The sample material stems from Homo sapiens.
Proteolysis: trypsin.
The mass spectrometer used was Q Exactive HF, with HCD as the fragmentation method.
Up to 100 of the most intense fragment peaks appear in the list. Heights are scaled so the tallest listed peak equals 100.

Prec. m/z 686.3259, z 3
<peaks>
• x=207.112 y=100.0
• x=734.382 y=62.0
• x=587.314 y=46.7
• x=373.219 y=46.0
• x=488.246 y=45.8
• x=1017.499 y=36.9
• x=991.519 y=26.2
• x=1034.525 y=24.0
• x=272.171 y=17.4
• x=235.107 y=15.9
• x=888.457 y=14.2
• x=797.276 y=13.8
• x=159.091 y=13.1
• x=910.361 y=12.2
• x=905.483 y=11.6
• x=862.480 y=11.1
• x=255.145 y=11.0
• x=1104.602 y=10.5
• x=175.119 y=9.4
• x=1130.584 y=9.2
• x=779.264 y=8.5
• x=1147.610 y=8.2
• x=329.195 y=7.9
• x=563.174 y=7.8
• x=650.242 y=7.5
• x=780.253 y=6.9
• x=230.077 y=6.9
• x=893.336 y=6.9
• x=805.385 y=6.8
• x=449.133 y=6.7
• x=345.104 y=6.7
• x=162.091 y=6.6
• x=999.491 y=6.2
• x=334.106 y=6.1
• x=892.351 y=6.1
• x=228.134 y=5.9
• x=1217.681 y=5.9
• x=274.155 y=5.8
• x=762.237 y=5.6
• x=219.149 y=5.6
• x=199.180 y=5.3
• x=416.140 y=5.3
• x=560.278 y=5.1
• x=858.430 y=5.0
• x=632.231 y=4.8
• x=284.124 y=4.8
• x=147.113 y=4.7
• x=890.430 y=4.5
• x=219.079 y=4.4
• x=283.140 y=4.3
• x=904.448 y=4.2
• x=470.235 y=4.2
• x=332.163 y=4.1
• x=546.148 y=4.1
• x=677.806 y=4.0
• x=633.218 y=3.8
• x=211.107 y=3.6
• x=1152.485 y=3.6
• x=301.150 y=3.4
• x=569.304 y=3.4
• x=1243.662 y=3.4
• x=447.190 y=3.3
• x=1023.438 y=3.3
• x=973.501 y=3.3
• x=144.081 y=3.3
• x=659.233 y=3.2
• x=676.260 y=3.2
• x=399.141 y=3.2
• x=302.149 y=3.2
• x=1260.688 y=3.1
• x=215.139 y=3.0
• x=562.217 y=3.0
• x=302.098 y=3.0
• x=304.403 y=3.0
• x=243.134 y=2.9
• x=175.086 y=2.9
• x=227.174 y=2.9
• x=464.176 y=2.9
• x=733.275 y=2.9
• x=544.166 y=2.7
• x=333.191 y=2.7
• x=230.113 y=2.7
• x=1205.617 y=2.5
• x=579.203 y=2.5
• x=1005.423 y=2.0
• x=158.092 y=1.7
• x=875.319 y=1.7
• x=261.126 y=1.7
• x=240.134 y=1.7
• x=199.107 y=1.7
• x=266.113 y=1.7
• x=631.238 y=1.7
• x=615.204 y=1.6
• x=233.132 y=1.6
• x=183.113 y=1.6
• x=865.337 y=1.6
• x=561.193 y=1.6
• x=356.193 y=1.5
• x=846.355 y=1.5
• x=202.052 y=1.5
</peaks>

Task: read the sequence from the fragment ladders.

Precursor m/z 686.3259 at 3+ works out to 2055.956 Da neutral mass.

From a start of water plus a proton (19.018), the y ions read from the C-terminal end:
y1 175.119: +156.101 = R
y2 272.171: +97.052 = P
y3 373.219: +101.048 = T
y4 488.246: +115.027 = D
y5 587.314: +99.068 = V
y6 734.382: +147.068 = F
y7 905.483: +171.101 = K(+43.01)
y8 1034.525: +129.042 = E
y9 1147.610: +113.085 = L/I
y10 1260.688: +113.078 = L/I
From the final y ion to the full peptide (MH+): 796.28 = an open gap

For the b series, read from the N-terminus and start from a proton (1.007):
b2 235.107: +234.100 = a gap, perhaps A + Y, or F + S, or H + P
b4 464.176: +229.069 = a gap, perhaps D + N
b5 579.203: +115.027 = D
b6 650.242: +71.039 = A
b7 797.276: +147.034 = M(+15.99)
b8 910.361: +113.085 = L/I
b9 1023.438: +113.077 = L/I
b10 1152.485: +129.047 = E

From these steps alone: <234.100><229.069>DAM[Oxidation]LLEK[Carbamyl]FVDTPR. L stands for leucine or isoleucine, which have the same mass.

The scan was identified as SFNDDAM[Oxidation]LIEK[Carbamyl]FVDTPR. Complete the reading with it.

234.100: SF, 234.100 by calculation
229.069: ND, 229.070 by calculation
Total: 2055.957 Da calculated, 2055.956 Da from the precursor.

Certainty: very likely, 90%
Explained peaks: {"y1": 175.119, "y2": 272.171, "y3": 373.219, "y4": 488.246, "y5": 587.314, "y6": 734.382, "y7": 905.483, "y8": 1034.525, "y9": 1147.610, "y10": 1260.688, "b2": 235.107, "b4": 464.176, "b5": 579.203, "b6": 650.242, "b7": 797.276, "b8": 910.361, "b9": 1023.438, "b10": 1152.485, "y1-NH3": 158.092, "y2-NH3": 255.145, "y3-NH3": 356.193, "y4-H2O": 470.235, "y5-H2O": 569.304, "y7-NH3": 888.457, "y8-NH3": 1017.499, "y9-NH3": 1130.584, "y10-NH3": 1243.662, "b5-H2O": 561.193, "b6-H2O": 632.231, "b6-NH3": 633.218, "b7-CH4SO": 733.275, "b7-H2O": 779.264, "b7-NH3": 780.253, "b8-H2O": 892.351, "b8-NH3": 893.336, "a2": 207.112, "TP internal": 199.107, "LI-CO internal": 199.180, "IE-CO internal": 215.139, "AM[Oxidation] internal": 219.079, "LI internal": 227.174, "ND internal": 230.077, "M[Oxidation]L-CO internal": 233.132, "IE internal": 243.134, "M[Oxidation]L internal": 261.126, "EK[Carbamyl]-H2O internal": 283.140, "EK[Carbamyl] internal": 301.150, "DDA internal": 302.098, "AM[Oxidation]L internal": 332.163, "DAM[Oxidation] internal": 334.106, "NDD internal": 345.104, "NDDA internal": 416.140, "DAM[Oxidation]L internal": 447.190, "DDAM[Oxidation] internal": 449.133}